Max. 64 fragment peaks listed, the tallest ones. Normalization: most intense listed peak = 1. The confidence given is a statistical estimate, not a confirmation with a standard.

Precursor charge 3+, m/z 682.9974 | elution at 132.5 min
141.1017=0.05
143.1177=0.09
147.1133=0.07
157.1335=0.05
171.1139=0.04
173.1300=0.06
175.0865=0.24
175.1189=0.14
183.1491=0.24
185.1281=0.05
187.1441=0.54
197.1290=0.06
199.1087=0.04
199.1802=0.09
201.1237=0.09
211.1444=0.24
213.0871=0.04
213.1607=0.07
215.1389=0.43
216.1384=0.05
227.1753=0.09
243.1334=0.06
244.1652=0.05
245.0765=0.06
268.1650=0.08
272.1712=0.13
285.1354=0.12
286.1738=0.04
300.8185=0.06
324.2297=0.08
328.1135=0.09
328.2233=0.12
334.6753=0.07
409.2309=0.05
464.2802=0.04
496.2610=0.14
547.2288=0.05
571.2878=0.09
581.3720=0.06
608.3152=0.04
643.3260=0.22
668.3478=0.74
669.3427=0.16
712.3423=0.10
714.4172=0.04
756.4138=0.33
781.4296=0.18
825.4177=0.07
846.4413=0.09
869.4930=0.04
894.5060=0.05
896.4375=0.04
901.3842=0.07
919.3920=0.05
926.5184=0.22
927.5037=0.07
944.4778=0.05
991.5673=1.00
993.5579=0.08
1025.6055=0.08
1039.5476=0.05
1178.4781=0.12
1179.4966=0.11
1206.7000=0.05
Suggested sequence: FHDFLGDSW[Oxidation]GILFSHPR
How sure: 0.90
Elemental formula: C97H131N25O25
Calculated mass: 2045.9748 Da
Precursor mass error: -2.2 ppm
Explained intensity: 21%
Organism: Rattus norvegicus
Precursor neutral mass: 2045.970 Da
Order not shown by the fragments: F1-H2, D3-F4, L5-D7
Matched peaks:
756.4138	y6
643.3260	y5
926.5184	y8
496.2610	y4
175.1189	y1
272.1712	y2
1178.4781	b10
285.1354	b2
901.3842	b8-18
919.3920	b8
409.2309	y3
547.2288	b4
608.3152	y10(2+)
869.4930	y7

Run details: Derived from Rattus norvegicus. Enzyme: trypsin. MS instrument: Q Exactive | fragmentation: HCD.